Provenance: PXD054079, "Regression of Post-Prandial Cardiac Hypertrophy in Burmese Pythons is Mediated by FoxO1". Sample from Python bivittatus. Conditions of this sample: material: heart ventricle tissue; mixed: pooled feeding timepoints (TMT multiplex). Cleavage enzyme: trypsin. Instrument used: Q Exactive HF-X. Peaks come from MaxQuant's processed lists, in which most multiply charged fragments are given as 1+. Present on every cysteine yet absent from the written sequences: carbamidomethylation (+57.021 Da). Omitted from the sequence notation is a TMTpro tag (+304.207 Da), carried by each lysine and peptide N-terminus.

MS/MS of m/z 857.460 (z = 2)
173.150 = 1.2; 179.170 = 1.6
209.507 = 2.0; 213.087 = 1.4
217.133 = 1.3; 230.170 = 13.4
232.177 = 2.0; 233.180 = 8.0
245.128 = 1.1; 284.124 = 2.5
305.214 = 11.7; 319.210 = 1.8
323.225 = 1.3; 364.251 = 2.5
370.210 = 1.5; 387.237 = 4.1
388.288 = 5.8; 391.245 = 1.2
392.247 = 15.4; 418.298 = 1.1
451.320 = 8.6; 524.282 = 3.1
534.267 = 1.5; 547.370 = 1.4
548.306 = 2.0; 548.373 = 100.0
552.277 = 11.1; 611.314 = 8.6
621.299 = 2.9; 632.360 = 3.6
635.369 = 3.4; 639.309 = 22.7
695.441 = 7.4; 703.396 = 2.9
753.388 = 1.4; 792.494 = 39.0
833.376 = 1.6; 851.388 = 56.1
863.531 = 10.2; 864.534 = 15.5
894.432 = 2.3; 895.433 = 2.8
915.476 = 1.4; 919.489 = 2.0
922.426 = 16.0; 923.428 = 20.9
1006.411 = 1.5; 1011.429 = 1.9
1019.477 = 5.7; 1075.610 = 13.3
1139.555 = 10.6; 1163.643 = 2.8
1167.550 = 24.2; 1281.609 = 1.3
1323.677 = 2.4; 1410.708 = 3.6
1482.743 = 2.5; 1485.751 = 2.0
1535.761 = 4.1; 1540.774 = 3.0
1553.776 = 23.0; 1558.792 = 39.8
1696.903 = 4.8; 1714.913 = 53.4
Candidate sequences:
1. SCSPDAPFPK: 99%
Chemical formula: C64[13C]14H122N14[15N]4O22S
Bond coverage: 8 of 9
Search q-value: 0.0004
Protein: Vitamin D-binding protein (GC, A0A9F5IZV5)
Observed mass: 1712.905 Da
Annotation: {"451.320": "y1", "548.373": "y2", "695.441": "y3", "792.494": "y4", "863.531": "y5", "1075.610": "y7", "392.247": "b1", "552.277": "b2", "639.309": "b3", "851.388": "b5", "922.426": "b6", "1019.477": "b7", "534.267": "b2-H2O", "621.299": "b3-H2O", "833.376": "b5-H2O", "364.251": "a1", "524.282": "a2", "611.314": "a3", "894.432": "a6", "213.087": "internal PD", "217.133": "internal PF-CO", "245.128": "internal PF", "284.124": "internal PDA", "305.214": "cleaved tag"}